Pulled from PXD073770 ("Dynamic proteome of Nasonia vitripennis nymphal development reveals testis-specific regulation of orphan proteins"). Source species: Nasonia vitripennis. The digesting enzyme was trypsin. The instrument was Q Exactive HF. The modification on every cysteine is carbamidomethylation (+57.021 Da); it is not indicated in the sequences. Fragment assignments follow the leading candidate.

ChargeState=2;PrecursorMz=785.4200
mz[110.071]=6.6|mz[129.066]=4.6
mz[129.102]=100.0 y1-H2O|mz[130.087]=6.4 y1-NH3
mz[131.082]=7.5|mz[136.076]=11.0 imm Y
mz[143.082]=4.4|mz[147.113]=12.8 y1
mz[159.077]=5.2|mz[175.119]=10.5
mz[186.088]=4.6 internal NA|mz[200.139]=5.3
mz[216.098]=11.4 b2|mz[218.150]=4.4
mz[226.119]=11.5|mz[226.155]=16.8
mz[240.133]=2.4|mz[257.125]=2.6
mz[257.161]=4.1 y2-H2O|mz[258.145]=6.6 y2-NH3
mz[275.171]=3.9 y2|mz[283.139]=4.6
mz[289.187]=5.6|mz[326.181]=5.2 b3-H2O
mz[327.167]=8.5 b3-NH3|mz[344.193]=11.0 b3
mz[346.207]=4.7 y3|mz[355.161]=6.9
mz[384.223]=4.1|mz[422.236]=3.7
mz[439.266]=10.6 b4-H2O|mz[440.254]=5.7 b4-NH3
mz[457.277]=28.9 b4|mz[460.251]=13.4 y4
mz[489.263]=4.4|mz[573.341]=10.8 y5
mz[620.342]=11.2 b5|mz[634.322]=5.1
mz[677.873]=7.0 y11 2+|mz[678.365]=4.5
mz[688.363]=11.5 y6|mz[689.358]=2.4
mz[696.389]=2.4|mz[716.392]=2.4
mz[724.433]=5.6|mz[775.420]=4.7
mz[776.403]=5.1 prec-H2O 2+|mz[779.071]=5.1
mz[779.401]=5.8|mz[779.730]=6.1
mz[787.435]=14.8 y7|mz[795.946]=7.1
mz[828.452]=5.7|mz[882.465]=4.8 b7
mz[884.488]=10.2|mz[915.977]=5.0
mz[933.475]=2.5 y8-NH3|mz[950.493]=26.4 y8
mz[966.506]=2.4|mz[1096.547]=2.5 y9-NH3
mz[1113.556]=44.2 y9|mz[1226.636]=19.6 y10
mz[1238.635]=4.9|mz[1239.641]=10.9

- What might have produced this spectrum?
  TNKLYYVDINAQK
Probability: 0.99

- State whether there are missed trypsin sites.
  The enzyme failed to cut after K3, giving a count of 1.

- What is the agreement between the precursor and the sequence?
  Against the calculated m/z of 785.4172, the error is +3.6 ppm.

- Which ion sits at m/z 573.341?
  The ion y5 gives the peak at m/z 573.341; it corresponds to the last 5 residues (INAQK), charge 1+.

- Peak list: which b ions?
  b2, b3, b4, b5 and b7.